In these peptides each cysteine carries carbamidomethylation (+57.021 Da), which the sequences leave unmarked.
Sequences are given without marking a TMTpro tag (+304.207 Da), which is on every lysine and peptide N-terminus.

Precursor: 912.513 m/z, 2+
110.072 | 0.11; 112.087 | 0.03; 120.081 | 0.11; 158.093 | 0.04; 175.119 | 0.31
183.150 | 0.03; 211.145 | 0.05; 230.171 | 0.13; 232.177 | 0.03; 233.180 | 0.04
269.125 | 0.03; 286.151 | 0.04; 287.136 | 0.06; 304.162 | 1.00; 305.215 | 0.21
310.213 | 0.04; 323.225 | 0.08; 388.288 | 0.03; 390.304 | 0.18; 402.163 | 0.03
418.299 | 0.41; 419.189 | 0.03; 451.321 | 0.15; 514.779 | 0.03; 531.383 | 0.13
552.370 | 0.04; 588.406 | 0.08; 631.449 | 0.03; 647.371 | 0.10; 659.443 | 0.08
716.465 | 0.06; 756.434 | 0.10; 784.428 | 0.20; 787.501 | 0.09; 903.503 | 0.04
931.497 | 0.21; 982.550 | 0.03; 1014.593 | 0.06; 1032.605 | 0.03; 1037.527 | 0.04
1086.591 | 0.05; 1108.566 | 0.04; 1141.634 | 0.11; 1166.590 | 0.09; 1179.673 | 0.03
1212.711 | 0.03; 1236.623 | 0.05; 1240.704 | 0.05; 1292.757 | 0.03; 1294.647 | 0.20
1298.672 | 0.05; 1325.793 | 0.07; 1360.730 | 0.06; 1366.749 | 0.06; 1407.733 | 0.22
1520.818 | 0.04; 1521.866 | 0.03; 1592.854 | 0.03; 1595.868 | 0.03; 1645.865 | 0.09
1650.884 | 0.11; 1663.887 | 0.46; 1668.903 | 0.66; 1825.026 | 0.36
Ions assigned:
ion	m/z
y1+ +R	175.119
y2+ +E	304.162
y3+ +D	419.189
y9+	1037.527
y10+ +A	1108.566
y12+ +AG	1236.623
b1+ +L	418.299
b2+ +L	531.383
b3+ +G	588.406
b4+ +A	659.443
b5+ +G	716.465
b6+ +A	787.501
b9+ +GST	1032.605
b10+ +F	1179.673
b11+ +I	1292.757
y1-NH3+	158.093
y2-H2O+	286.151
y2-NH3+	287.136
y3-NH3+	402.163
b9-H2O+	1014.593
a1+	390.304
a4+	631.449
parent-H2O++	903.503
immonium R-NH3	112.087
immonium F	120.081
cleaved tag	305.215
Likeliest peptide: LLGAGAGSTFIIDER, probability 0.99
Mods: only the fixed ones
Elemental formula: C75[13C]7H135N19[15N]2O25
Explained intensity: 43%
Cleavages seen: 12 of 14
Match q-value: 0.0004
Organism: Homo sapiens

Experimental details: Origin (species): Homo sapiens. Digestion protease: trypsin. The measurements were made on Q Exactive HF-X. Processing: isotope clusters collapsed and converted to charge 1; other peaks left as measured.